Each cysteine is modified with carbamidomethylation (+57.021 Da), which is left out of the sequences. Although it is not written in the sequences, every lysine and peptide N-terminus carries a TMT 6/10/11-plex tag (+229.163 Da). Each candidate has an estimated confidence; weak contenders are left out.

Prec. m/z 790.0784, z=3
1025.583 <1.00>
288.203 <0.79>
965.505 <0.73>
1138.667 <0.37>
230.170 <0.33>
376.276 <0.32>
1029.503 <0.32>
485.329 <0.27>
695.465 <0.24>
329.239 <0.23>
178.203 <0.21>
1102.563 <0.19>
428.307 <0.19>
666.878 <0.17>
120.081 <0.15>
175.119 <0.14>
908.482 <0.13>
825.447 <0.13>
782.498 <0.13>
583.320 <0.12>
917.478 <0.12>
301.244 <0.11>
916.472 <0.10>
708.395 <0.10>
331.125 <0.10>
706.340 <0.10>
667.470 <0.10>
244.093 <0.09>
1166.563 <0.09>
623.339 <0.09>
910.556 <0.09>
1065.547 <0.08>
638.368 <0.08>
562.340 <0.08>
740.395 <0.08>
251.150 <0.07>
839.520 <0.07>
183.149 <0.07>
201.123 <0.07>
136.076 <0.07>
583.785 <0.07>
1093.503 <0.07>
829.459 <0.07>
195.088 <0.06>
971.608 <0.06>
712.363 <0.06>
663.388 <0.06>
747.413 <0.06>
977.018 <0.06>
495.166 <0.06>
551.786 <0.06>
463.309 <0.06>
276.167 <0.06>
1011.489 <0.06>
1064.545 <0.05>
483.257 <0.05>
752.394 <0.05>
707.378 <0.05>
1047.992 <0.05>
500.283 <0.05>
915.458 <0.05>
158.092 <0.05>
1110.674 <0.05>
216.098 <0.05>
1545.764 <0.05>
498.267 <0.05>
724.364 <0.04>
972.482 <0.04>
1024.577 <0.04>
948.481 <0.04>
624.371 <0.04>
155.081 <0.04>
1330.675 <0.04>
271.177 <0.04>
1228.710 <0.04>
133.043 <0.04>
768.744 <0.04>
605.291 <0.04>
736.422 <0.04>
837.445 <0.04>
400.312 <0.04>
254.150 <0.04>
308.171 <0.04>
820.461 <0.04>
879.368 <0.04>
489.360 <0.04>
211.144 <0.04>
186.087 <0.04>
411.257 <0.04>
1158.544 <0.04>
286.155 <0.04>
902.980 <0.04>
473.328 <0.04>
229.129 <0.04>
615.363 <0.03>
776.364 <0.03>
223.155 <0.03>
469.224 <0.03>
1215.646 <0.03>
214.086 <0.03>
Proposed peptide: VVGPISGADLHGM(+15.99)LEM(+15.99)PDLR, 99%
Modifications: oxidation on M13 and oxidation on M16
Chemical formula: C99[13C]4H171N26[15N]O32S2
Explained intensity: 59%
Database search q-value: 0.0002
Organism: Homo sapiens
Observed mass: 2367.213 Da
Fragment matches:
155.08  internal GP
158.09  y1-NH3
175.12  y1
183.15  internal PI-CO
195.09  internal HG
201.12  internal IS
211.14  internal PI
216.10  internal SGA
223.16  internal LH-CO
230.17  intact tag
244.09  internal GAD
251.15  internal LH
254.15  internal VGP
271.18  y2-NH3
288.20  y2
301.24  a1
308.17  internal LHG
329.24  b1
331.13  internal SGAD
400.31  a2
428.31  b2
483.26  y4-NH3
485.33  b3
500.28  y4
583.32  y5-CH4SO
638.37  b11++
666.88  b12++
667.47  a5
695.47  b5
712.36  y6-CH4SO
740.40  b13++
768.74  precursor-CH4SO+++
776.36  y6
782.50  b6
825.45  y7-CH4SO
839.52  b7
910.56  b8
972.48  y8-CH4SO
1011.49  y19-H2O++
1025.58  b9
1029.50  y9-CH4SO
1093.50  y9
1110.67  a10
1138.67  b10
1166.56  y10-CH4SO

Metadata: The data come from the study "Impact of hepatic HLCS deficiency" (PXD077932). This sample is of Mus musculus origin. Recorded for this sample: run type: fraction series; material: liver; genotype: Hlcs floxed; time: 24 h fasted; tmt mix: eGFP-injected control and iCre-injected Hlcs liver knockout; fraction: 1. Protease: trypsin. The measurements used Orbitrap Fusion Lumos as the mass spectrometer and HCD for fragmentation.